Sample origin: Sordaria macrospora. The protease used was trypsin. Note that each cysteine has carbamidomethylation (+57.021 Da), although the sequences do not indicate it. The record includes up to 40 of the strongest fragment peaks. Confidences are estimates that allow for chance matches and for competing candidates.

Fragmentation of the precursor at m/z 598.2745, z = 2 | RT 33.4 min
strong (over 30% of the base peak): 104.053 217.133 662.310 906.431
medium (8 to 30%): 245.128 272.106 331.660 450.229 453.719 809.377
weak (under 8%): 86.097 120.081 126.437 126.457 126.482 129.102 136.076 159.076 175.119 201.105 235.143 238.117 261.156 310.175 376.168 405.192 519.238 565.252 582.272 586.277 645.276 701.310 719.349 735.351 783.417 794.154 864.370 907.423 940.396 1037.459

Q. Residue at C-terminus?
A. R = arginine.

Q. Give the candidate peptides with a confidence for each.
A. ASMPFPDSSTR (0.99)

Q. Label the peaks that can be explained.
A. 104.053: Imm-M, 120.081: Imm-F, 159.076: b2, 175.119: y1, 217.133: internal-PF-CO, 245.128: internal-PF, 272.106: b3-H2O, 331.660: y6 2+, 376.168: internal-MPF, 405.192: y7 2+, 450.229: y4, 453.719: y8 2+, 519.238: y9 2+, 565.252: y5, 645.276: y6-NH3, 662.310: y6, 809.377: y7, 906.431: y8

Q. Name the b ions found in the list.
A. b2.

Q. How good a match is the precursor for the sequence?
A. The m/z should be 598.2742 in theory, so the error is +0.4 ppm.

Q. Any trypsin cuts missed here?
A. The peptide contains none.

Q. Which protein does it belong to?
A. Uncharacterized protein (SMACR_00753, A0A8S9A1R7), residues 289 to 299.